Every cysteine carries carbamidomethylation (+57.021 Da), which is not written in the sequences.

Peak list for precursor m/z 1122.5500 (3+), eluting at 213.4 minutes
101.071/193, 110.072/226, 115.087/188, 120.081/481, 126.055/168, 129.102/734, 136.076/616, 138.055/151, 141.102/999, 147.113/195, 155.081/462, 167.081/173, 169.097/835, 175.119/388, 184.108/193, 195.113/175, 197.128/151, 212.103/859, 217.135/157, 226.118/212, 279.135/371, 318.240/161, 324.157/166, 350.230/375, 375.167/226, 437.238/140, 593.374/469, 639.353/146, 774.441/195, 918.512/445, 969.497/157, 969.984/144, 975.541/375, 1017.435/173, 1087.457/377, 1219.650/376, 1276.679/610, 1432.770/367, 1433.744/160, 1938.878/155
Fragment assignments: {"H immonium": 110.072, "F immonium": 120.081, "y(1)-H2O": 129.102, "Y immonium": 136.076, "a(2)": 141.102, "y(1)": 147.113, "internal GP": 155.081, "b(2)": 169.097, "internal NP-CO": 184.108, "internal PP": 195.113, "internal NP": 212.103, "y(5)": 593.374, "y(8)": 918.512, "y(18) 2+": 969.984, "y(9)": 975.541, "b(11)": 1087.457, "y(11)": 1219.650, "y(12)": 1276.679, "y(14)": 1432.770}
Suggested sequence: APPCSGSSITEIINPN(+0.98)YMGVGPFGPPMPLHVK (confidence 65%) or APPCSGSSITEIIN(+0.98)PNYMGVGPFGPPMPLHVK (confidence 25%)
Source protein: Phosphatidylinositol 3,4,5-trisphosphate 5-phosphatase 1 (INPP5D, Q92835)
Location: 899-930
Protein's organism: Homo sapiens
Observed mass: 3364.628 Da

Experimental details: The sample was sourced from Homo sapiens. Experimental condition: material: peripheral blood mononuclear cells; treatment: untreated control; extract: nuclear proteins; method: Q Exactive LC-MS/MS. The protein sample was treated with trypsin for digestion. Ions fragmented via HCD.